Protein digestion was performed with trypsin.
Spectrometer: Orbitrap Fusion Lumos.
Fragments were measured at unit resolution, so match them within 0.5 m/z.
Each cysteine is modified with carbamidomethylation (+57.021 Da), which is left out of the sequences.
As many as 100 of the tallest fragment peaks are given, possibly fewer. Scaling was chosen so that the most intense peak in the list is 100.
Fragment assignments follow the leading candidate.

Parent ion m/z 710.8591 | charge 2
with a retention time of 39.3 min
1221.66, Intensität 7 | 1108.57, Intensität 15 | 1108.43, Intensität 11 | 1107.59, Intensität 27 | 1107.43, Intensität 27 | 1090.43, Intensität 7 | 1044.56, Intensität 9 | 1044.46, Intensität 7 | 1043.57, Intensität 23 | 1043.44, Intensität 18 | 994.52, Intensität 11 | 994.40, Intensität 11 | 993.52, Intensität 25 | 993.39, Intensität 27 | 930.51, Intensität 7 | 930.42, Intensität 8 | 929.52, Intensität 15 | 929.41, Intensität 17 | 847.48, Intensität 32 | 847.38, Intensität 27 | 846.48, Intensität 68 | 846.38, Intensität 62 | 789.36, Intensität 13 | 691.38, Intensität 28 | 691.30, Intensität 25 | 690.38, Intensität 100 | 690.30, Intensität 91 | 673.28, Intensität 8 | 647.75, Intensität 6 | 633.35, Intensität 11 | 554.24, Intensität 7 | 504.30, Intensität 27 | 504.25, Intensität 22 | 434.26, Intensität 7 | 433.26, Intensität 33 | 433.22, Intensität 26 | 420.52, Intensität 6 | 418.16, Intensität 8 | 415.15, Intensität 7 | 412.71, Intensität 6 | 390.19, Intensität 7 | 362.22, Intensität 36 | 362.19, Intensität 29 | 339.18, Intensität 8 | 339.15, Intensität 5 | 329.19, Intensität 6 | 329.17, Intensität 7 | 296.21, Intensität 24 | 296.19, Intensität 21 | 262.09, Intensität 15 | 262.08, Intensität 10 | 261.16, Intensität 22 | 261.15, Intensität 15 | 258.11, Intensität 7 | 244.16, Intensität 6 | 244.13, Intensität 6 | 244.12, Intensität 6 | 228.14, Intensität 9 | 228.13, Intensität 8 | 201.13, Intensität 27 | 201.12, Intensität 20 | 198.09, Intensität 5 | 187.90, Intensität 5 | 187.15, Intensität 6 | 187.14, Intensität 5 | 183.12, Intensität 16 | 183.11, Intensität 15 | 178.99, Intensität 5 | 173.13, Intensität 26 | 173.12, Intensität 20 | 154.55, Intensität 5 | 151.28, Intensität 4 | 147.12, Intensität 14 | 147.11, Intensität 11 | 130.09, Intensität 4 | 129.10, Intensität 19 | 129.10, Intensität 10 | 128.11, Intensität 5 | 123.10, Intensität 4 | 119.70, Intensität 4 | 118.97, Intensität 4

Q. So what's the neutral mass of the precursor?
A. Multiplying (m/z − 1.00728) by 2 gives a neutral mass of 1419.704 Da.

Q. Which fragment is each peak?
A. 129.10 is y1-H2O+ | 147.12 is y1+ | 173.13 is a2+ | 183.12 is b2-H2O+ | 201.13 is b2+ | 244.12 is y2-NH3+ | 261.16 is y2+ | 296.21 is b3-H2O+ | 362.22 is y3+ | 433.26 is y4+ | 434.26 is y4+ M+1 | 504.30 is y5+ | 554.24 is y11++ | 633.35 is y6+ | 673.28 is y7-NH3+ | 690.38 is y7+ | 691.30 is y7+ M+1 | 789.36 is y8+ | 846.48 is y9+ | 847.38 is y9+ M+1 | 993.39 is y10+ | 1090.43 is y11-NH3+ | 1107.59 is y11+ | 1108.43 is y11+ M+1

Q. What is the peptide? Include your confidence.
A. VTLNM(ox)GVGEAATNK
Conf.: secure
Next best: none in contention

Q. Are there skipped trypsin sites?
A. Count: 0.

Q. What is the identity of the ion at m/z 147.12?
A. That peak, m/z 147.12, is y1+: the last residue (K), charge 1+.

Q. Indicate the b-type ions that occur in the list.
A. b2.